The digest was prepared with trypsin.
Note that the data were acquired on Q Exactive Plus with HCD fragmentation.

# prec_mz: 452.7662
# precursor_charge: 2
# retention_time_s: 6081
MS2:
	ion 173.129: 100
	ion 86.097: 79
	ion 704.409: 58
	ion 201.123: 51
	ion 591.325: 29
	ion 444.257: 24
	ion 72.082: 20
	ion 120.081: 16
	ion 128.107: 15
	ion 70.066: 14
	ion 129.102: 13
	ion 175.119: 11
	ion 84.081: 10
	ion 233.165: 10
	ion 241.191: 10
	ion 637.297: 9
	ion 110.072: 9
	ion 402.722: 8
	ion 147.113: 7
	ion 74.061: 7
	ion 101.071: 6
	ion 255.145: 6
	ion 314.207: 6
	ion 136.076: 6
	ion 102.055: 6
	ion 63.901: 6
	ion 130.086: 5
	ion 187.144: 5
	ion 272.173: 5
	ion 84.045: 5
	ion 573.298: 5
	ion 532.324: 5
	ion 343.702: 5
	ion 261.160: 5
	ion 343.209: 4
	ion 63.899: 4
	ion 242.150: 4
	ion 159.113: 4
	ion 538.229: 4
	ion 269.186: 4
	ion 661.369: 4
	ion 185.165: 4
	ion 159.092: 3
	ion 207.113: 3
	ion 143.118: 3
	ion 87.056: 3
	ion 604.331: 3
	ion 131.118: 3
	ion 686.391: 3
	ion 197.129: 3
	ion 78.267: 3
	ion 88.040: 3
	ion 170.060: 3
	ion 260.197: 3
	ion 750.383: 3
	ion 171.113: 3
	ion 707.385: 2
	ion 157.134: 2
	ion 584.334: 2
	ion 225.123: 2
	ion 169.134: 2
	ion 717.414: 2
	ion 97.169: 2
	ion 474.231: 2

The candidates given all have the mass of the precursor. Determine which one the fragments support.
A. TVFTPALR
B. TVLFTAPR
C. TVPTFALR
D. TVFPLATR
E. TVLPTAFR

Answer: B
Compare the matched b and y ions: 3 for A, 8 for B, 3 for C, 3 for D and 5 for E.

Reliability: very high, 99%
Assignments:
| m/z | ion |
|---|---|
| 70.07 | immonium P |
| 72.08 | immonium V |
| 74.06 | a1 |
| 86.10 | immonium L/I |
| 120.08 | immonium F |
| 173.13 | a2 |
| 175.12 | y1 |
| 201.12 | b2 |
| 233.17 | internal LF-CO |
| 255.15 | y2-NH3 |
| 261.16 | internal LF |
| 272.17 | y2 |
| 314.21 | b3 |
| 343.21 | y3 |
| 343.70 | y6-H2O 2+ |
| 444.26 | y4 |
| 591.33 | y5 |
| 704.41 | y6 |